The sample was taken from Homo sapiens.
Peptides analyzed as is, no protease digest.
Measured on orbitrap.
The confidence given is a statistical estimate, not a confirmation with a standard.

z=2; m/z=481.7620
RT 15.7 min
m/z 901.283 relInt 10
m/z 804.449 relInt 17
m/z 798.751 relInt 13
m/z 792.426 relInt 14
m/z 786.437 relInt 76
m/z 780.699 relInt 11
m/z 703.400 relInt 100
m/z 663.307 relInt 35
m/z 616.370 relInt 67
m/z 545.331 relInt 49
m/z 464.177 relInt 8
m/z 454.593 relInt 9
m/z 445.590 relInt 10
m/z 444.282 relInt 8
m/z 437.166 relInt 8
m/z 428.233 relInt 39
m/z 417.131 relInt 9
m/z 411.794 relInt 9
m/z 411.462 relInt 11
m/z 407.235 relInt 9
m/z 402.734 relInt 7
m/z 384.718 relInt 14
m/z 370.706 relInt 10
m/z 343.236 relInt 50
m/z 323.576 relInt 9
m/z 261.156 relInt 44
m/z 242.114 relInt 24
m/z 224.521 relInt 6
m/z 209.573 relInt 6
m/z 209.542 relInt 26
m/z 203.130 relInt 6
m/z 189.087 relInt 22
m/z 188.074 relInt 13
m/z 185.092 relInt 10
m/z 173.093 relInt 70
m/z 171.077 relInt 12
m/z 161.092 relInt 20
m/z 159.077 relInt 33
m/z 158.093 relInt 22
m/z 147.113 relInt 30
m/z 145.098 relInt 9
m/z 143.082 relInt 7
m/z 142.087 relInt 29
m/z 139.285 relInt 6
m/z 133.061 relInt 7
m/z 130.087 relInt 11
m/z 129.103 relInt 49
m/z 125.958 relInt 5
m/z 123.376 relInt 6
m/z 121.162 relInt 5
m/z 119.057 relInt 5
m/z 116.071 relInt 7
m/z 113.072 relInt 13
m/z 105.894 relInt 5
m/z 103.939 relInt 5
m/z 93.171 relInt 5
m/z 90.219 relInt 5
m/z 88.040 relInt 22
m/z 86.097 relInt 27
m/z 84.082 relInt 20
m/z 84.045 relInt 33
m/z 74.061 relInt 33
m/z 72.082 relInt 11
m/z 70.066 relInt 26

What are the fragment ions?
y_1 = 147.113, y_3 = 343.236, y_4 = 444.282, y_5 = 545.331, y_6 = 616.370, y_7 = 703.400, y_8 = 804.449, b_2 = 159.077, y_1-18 = 129.103, y_1-17 = 130.087, y_8-18 = 786.437, b_3-18 = 242.114, imm P = 70.066, imm V = 72.082, imm T = 74.061, imm K-17 = 84.082

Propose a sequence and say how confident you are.
ASTSATTPVK, 99%

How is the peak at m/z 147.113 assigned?
Peak m/z 147.113 -> y_1: the last residue (K), charge 1+.